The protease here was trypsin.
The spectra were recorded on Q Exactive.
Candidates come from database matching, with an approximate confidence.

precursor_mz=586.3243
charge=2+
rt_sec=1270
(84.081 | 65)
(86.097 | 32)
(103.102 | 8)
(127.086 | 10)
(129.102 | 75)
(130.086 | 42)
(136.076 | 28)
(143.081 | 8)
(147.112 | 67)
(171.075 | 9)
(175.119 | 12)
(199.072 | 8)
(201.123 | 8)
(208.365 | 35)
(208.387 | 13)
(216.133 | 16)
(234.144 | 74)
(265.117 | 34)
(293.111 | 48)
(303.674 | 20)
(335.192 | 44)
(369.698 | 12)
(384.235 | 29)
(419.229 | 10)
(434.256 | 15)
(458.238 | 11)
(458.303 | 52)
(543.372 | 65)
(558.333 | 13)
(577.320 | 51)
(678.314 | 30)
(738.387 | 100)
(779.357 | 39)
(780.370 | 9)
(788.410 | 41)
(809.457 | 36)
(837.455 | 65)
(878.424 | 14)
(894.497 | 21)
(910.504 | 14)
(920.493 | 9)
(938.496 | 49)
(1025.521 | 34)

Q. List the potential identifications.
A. INRPGAEVTSK
Certainty: firm
Other contenders: n/a

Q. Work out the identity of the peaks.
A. 147.11 y1 | 234.14 y2 | 335.19 y3 | 434.26 y4 | 788.41 y8 | 384.24 b3 | 738.39 b7 | 369.70 b7(2+) | 837.46 b8 | 419.23 b8(2+) | 938.50 b9 | 1025.52 b10 | 129.10 y1-H2O | 130.09 y1-NH3 | 216.13 y2-H2O | 920.49 b9-H2O | 809.46 a8 | 910.50 a9 | 577.32 prec-H2O(2+) | 201.12 internal-VT | 84.08 imm K-NH3 | 86.10 imm L/I

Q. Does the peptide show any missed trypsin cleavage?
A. Zero.